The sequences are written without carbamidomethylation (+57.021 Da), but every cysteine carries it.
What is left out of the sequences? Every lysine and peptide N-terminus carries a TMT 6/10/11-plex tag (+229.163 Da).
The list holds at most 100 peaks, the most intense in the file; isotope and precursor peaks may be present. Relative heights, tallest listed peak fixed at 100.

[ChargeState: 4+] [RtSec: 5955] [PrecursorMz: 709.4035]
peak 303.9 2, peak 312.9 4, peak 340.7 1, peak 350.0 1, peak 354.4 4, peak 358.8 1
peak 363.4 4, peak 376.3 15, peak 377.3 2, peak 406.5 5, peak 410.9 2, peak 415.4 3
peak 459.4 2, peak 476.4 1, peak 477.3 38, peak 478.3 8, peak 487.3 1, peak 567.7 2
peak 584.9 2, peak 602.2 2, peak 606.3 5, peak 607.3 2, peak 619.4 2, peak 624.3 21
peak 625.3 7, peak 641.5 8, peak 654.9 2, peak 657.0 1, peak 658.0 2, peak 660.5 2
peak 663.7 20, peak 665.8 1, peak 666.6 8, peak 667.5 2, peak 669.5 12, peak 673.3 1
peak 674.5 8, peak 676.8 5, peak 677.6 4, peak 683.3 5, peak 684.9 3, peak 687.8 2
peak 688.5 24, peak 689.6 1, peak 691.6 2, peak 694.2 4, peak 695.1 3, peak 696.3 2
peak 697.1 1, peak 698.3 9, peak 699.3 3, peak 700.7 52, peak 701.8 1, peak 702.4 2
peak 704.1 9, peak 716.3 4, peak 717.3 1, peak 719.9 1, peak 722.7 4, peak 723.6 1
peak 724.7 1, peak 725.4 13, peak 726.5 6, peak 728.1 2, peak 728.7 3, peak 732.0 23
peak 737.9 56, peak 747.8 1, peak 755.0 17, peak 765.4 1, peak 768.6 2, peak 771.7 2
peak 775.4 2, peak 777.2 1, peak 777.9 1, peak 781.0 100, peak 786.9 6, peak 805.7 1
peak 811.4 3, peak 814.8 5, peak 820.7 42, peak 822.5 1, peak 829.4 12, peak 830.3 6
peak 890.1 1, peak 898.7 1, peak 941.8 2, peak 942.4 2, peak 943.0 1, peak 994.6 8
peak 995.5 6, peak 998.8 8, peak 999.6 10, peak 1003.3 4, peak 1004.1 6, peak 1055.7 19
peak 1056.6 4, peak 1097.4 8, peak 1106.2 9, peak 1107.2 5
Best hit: IQGSTIPINQARPNYNLTFTK, probability 0.99
Modifications: only the fixed ones; Matched intensity: 31%; Backbone bonds with an ion: 9 of 20; Protein match: Mitochondrial 10-formyltetrahydrofolate dehydrogenase (Aldh1l2, Q8K009); Location: 561-581; Protein's organism: Mus musculus; Neutral mass: 2833.585 Da; Order not shown by the fragments: I1-T5, P7-A11, P13-N16
Assigned peaks: 376.3 = y1, 377.3 = y1 13C, 477.3 = y2, 478.3 = y2 13C, 606.3 = y3-H2O, 607.3 = y3-H2O 13C, 624.3 = y3, 625.3 = y3 13C, 669.5 = y15^3, 676.8 = b11^2, 698.3 = b5-H2O, 699.3 = b5-H2O 13C, 716.3 = b5, 717.3 = b5 13C, 725.4 = y4, 726.5 = y4 13C, 755.0 = b12^2, 829.4 = b6, 830.3 = b6 13C, 994.6 = y15-H2O^2, 998.8 = b16^2, 1055.7 = b17^2, 1106.2 = b18^2

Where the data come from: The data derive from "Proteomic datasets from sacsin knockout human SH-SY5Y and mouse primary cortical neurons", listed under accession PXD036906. The sample derives from Mus musculus. Peptides were produced with trypsin as the protease. Fragmentation = CID. Fragments were measured at unit resolution, so match them within 0.5 m/z.